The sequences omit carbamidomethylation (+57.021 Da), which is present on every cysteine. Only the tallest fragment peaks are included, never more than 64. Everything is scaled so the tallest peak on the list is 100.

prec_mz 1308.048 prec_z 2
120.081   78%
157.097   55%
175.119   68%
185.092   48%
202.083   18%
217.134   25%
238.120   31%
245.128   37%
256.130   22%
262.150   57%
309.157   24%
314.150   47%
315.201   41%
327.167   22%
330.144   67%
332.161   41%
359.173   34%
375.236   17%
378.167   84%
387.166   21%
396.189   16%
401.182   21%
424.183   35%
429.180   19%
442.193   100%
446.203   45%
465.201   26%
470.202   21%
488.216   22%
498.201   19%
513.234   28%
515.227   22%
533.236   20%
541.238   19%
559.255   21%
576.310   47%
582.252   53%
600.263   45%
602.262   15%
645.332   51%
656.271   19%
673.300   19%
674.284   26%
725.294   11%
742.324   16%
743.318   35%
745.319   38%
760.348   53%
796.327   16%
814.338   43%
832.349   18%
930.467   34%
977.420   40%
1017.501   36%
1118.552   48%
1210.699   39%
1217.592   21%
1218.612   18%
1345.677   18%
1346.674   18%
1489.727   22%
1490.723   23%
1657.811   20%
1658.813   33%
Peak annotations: y1 = 175.12 | y2 = 262.15 | y3 = 375.24 | y5 = 576.31 | b2 = 185.09 | b3 = 332.16 | b4 = 446.20 | b5 = 533.24 | y6-H3PO4 = 645.33 | y6-H2O = 725.29 | y9-H3PO4 = 930.47 | y10-H3PO4 = 1017.50 | y11-H3PO4 = 1118.55 | y14-H3PO4 = 1345.68 | y16-H3PO4 = 1489.73 | b3-H2O = 314.15 | b4-NH3 = 429.18 | b5-H2O = 515.23 | b6-H2O = 602.26 | b7-H2O = 673.30 | b7-NH3 = 674.28 | a2 = 157.10 | internal-NS = 202.08 | internal-PF-CO = 217.13 | internal-PF = 245.13 | internal-PFN = 359.17 | Imm-F = 120.08 | y14-H3PO4+i = 1346.67 | y16-H3PO4+i = 1490.72
Leading candidate: SPFNSSAS(+79.97)PAGSGAVTSGLDS(+79.97)SNLSR isolated at M+2 (0.65) / SPFNSSAS(+79.97)PAGSGAVTSGLDSS(+79.97)NLSR isolated at M+2 (0.20) / SPFNSS(+79.97)ASPAGSGAVTSGLDS(+79.97)SNLSR isolated at M+2 (0.10)
These differ only in where the modification sits.
Protein match: INSIG domain-containing protein (NCU07869, Q7SBU0) | Protein positions: 68-93 | Neutral mass: 2614.081 Da (M+2 peak)

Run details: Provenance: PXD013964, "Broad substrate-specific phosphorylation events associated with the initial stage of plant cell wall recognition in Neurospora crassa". The sample analysed here came from Neurospora crassa. Digestion was done with trypsin. Run on Q Exactive.